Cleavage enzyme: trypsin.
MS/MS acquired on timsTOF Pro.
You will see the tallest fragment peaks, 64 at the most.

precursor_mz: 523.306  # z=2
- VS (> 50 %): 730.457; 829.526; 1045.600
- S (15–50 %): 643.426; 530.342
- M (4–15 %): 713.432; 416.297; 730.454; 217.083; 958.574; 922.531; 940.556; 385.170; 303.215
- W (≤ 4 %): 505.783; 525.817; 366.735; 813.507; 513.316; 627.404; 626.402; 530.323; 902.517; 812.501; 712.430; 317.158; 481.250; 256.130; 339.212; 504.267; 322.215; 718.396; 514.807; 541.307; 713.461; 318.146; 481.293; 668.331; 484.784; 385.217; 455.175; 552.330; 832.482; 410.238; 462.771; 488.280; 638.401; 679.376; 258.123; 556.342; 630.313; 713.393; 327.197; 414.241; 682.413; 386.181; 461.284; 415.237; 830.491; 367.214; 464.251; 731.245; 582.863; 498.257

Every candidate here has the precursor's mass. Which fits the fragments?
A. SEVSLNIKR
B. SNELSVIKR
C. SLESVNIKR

A: SEVSLNIKR.

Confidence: 0.99
Identified fragments: 303.215 is y2; 416.297 is y3; 530.342 is y4; 643.426 is y5; 322.215 is y5^2+; 730.457 is y6; 829.526 is y7; 958.574 is y8; 217.083 is b2; 630.313 is b6; 513.316 is y4-17; 626.402 is y5-17; 713.432 is y6-17; 812.501 is y7-17; 940.556 is y8-18; 385.170 is b4-18; 498.257 is b5-18; 1045.600 is precursor